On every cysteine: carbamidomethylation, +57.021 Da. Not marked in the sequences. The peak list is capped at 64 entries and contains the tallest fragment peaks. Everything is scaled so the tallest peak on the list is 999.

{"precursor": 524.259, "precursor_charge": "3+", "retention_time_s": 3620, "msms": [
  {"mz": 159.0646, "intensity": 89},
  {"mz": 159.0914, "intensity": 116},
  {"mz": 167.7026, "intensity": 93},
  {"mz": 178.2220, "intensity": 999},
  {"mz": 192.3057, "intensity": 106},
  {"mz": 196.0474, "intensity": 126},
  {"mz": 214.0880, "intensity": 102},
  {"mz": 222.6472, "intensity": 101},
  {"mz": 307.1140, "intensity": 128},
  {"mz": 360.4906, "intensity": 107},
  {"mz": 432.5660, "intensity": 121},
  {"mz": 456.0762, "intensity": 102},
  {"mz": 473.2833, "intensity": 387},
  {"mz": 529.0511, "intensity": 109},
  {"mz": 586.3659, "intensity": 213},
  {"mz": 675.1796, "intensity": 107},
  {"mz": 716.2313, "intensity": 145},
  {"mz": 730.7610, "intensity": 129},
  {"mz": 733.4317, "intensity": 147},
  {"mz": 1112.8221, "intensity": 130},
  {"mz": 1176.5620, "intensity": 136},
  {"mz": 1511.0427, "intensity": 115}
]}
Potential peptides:
1) SGQDYTWFILNAR (90%)
Formula: C72H103N19O21 | Explained intensity: 23% | Cleavages seen: 3 of 12 | Protein: KsdD-like steroid dehydrogenase MSMEG_5835 (MSMEG_5835, A0R4H4) | Measured neutral mass: 1569.755 Da | Residues the ladder does not order: S1-W7, L10-R13
Assignments: 473.2833 is y4; 586.3659 is y5; 733.4317 is y6; 159.0914 is imm W

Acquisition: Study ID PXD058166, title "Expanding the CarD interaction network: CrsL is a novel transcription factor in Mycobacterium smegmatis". The material is from Mycolicibacterium smegmatis. Experimental condition: material: cells; genotype: wild type (untagged); time: stationary phase (24 h); medium: Middlebrook 7H9 with 0.2% glycerol and 0.05% Tween 80; extract: anti-FLAG immunoprecipitation eluate. Digested with trypsin. Instrument used: Orbitrap Fusion Lumos. Fragmentation used: HCD.